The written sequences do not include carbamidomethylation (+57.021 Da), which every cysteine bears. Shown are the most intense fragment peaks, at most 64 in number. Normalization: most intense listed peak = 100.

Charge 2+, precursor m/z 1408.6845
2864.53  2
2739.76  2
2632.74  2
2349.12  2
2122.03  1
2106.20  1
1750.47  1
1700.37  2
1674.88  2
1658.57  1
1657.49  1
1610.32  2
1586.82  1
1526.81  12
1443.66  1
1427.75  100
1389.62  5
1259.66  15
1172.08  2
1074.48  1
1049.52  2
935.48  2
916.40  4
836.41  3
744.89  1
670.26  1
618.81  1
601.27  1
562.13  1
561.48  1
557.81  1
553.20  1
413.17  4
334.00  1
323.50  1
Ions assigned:
m/z 836.41: y8
m/z 935.48: y9 +V
m/z 1049.52: y10 +N
m/z 1259.66: y12 +PL
m/z 1427.75: y14 +PA
m/z 1526.81: y15 +V
m/z 1172.08: y22++
m/z 1389.62: b13
m/z 413.17: int PAED
m/z 670.26: int PAEDEQ
Likeliest peptide: LSDASPAEDEQFVPAPLNVAETSSSVR
Confidence: 90%
Mods: none
Molecular formula: C120H190N32O46
Intensity explained: 79%
Backbone bonds with an ion: 7 of 26
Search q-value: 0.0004
Protein: Kinectin (Ktn1, Q61595)
Taxon: Mus musculus
Neutral mass: 2815.354 Da
Order not shown by the fragments: L1-S5, P6-F12, P14-A15, P16-L17, A20-R27

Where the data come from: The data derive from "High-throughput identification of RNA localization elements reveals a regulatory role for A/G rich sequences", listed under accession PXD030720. The origin of the sample is Mus musculus. Sample conditions: material: RNA pull-down eluate from differentiated neuronal cell lysate; extract: desthiobiotinylated RNA affinity purification. The protease used was trypsin. What were the spectra measured on? Q Exactive HF. Peaks come from MaxQuant's processed lists, in which most multiply charged fragments are given as 1+.